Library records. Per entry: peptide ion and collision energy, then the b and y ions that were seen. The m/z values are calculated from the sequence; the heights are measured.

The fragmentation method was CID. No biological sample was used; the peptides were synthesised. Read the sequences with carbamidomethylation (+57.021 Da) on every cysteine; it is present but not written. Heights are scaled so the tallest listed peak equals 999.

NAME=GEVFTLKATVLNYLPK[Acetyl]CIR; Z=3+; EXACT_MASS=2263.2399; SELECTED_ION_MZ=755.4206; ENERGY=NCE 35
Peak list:
286.140 (10) [b3]
358.200 (180) [y5^2]
414.742 (90) [y6^2]
433.208 (10) [b4]
448.234 (40) [y3]
496.273 (30) [y7^2]
534.256 (10) [b5]
553.295 (40) [y8^2]
580.340 (30) [b11^2]
609.837 (40) [y9^2]
618.339 (40) [y4]
637.361 (60) [b12^2]
647.340 (30) [b6]
659.371 (40) [y10^2]
709.895 (200) [y11^2]
715.392 (999) [y5]
718.893 (390) [b13^2]
745.413 (10) [y12^2]
775.435 (200) [b7]
809.461 (20) [y13^2]
823.961 (10) [b15^2]
828.476 (240) [y6]
846.472 (10) [b8]
866.003 (10) [y14^2]
909.014 (30) [b16^2]
916.527 (70) [y15^2]
947.520 (30) [b9]
989.029 (10) [b17^2]
990.061 (120) [y16^2]
991.539 (110) [y7]
1039.595 (20) [y17^2]
1045.571 (60) [b18^2]
1046.588 (40) [b10]
1105.582 (40) [y8]
1159.672 (40) [b11]
1273.715 (30) [b12]
1436.778 (30) [b13]
1549.862 (30) [b14]
$$$$

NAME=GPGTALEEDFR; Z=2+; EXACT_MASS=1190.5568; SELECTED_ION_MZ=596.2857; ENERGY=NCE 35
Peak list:
175.119 (20) [y1]
212.103 (30) [b3]
313.151 (90) [b4]
322.187 (999) [y2]
348.153 (30) [y5^2]
384.188 (90) [b5]
437.214 (90) [y3]
440.214 (30) [y7^2]
490.738 (10) [y8^2]
497.272 (110) [b6]
519.249 (20) [y9^2]
566.257 (230) [y4]
567.775 (140) [y10^2]
626.314 (60) [b7]
695.299 (549) [y5]
755.357 (30) [b8]
808.384 (679) [y6]
870.384 (769) [b9]
879.421 (509) [y7]
980.468 (90) [y8]
1017.452 (20) [b10]
1037.490 (140) [y9]
$$$$

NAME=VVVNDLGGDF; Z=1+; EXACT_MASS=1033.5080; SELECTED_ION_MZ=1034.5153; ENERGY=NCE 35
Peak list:
395.156 (20) [y4]
412.255 (20) [b4]
508.240 (70) [y5]
527.282 (90) [b5]
623.267 (230) [y6]
640.366 (280) [b6]
697.388 (100) [b7]
737.310 (440) [y7]
754.409 (130) [b8]
836.378 (460) [y8]
869.436 (999) [b9]
$$$$

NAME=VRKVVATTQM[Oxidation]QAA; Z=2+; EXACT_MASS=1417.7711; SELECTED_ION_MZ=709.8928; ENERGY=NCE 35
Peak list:
256.177 (59) [b2]
436.186 (59) [y4]
483.340 (137) [b4]
564.245 (20) [y5]
565.821 (98) [b10^2]
582.409 (255) [b5]
629.850 (392) [b11^2]
653.446 (274) [b6]
660.359 (176) [y12^2]
665.292 (999) [y6]
754.493 (78) [b7]
766.340 (98) [y7]
837.377 (98) [y8]
855.541 (78) [b8]
936.445 (59) [y9]
983.600 (196) [b9]
1130.635 (98) [b10]
1163.609 (20) [y11]
$$$$

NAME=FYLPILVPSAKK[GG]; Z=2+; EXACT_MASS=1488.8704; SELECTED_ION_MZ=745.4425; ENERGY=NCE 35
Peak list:
261.156 (20) [y1]
311.139 (230) [b2]
389.251 (40) [y2]
424.223 (140) [b3]
460.288 (30) [y3]
521.276 (20) [b4]
533.835 (420) [y9^2]
547.320 (40) [y4]
590.377 (260) [y10^2]
634.360 (110) [b5]
644.373 (999) [y5]
671.908 (20) [y11^2]
846.512 (420) [b7]
856.525 (150) [y7]
969.609 (30) [y8]
1066.662 (709) [y9]
1101.634 (20) [b10]
1179.746 (20) [y10]
1229.729 (20) [b11]
$$$$

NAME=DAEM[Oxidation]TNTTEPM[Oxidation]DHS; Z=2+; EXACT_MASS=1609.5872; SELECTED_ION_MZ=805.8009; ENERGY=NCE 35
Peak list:
316.114 (10) [b3]
358.136 (10) [y3]
463.149 (40) [b4]
564.197 (40) [b5]
602.224 (999) [y5]
648.248 (70) [y11^2]
678.240 (40) [b6]
712.769 (170) [y12^2]
731.266 (190) [y6]
748.287 (10) [y13^2]
753.280 (40) [b13^2]
779.288 (130) [b7]
832.314 (160) [y7]
880.335 (50) [b8]
933.362 (150) [y8]
1009.378 (280) [b9]
1047.405 (110) [y9]
1148.452 (110) [y10]
1295.488 (30) [y11]
$$$$

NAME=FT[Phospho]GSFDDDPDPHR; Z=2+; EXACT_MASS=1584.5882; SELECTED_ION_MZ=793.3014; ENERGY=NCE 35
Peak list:
312.178 (20) [y2]
329.090 (20) [b2]
368.672 (20) [y6^2]
409.231 (889) [y3]
426.186 (10) [y7^2]
473.143 (40) [b4]
524.258 (40) [y4]
557.233 (20) [y9^2]
600.749 (40) [y10^2]
620.212 (60) [b5]
621.310 (999) [y5]
629.260 (270) [y11^2]
706.246 (50) [b12^2]
719.767 (80) [y12^2]
735.239 (919) [b6]
736.337 (400) [y6]
850.266 (150) [b7]
851.364 (190) [y7]
965.292 (400) [b8]
966.391 (220) [y8]
1062.345 (10) [b9]
1113.460 (50) [y9]
1177.372 (280) [b10]
1200.492 (30) [y10]
1257.513 (40) [y11]
1411.484 (40) [b12]
$$$$

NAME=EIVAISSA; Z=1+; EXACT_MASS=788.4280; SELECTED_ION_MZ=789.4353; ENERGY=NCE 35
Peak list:
243.134 (40) [b2]
264.119 (20) [y3]
342.202 (70) [b3]
377.203 (50) [y4]
413.239 (509) [b4]
448.240 (130) [y5]
526.324 (999) [b5]
547.309 (80) [y6]
613.356 (569) [b6]
700.388 (400) [b7]
$$$$

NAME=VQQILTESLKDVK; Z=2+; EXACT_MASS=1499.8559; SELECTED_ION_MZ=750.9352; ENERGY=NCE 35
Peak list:
228.134 (154) [b2]
246.181 (230) [y2]
345.213 (38) [y6^2]
356.193 (346) [b3]
361.208 (230) [y3]
469.277 (192) [b4]
489.303 (154) [y4]
570.835 (115) [b10^2]
573.342 (115) [y10^2]
582.361 (230) [b5]
602.387 (307) [y5]
628.348 (192) [b11^2]
637.372 (653) [y11^2]
683.409 (154) [b6]
689.419 (423) [y6]
701.401 (230) [y12^2]
812.451 (77) [b7]
818.462 (269) [y7]
899.483 (38) [b8]
919.509 (768) [y8]
1012.567 (77) [b9]
1032.594 (999) [y9]
1140.662 (115) [b10]
1145.678 (577) [y10]
1255.689 (960) [b11]
1273.736 (538) [y11]
1354.758 (307) [b12]
$$$$

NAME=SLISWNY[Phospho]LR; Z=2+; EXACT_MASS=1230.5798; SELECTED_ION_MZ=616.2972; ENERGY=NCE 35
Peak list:
201.123 (110) [b2]
288.203 (50) [y2]
314.207 (150) [b3]
401.239 (60) [b4]
416.181 (20) [y5^2]
459.697 (40) [y6^2]
516.239 (759) [y7^2]
531.233 (70) [y3]
572.781 (10) [y8^2]
587.319 (50) [b5]
645.276 (250) [y4]
701.362 (20) [b6]
831.355 (270) [y5]
918.387 (999) [y6]
944.391 (30) [b7]
1031.471 (120) [y7]
1057.475 (20) [b8]
$$$$

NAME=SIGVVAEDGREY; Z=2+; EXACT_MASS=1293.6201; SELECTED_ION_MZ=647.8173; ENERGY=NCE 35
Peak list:
201.123 (20) [b2]
258.145 (40) [b3]
311.124 (50) [y2]
357.213 (200) [b4]
456.282 (250) [b5]
467.225 (70) [y3]
469.714 (20) [y8^2]
492.759 (30) [b10^2]
519.249 (10) [y9^2]
524.246 (190) [y4]
527.319 (130) [b6]
547.759 (90) [y10^2]
557.280 (430) [b11^2]
639.273 (260) [y5]
656.361 (40) [b7]
768.316 (509) [y6]
771.388 (90) [b8]
828.410 (20) [b9]
839.353 (999) [y7]
938.421 (989) [y8]
984.511 (130) [b10]
1037.490 (30) [y9]
1094.511 (130) [y10]
1113.553 (70) [b11]
$$$$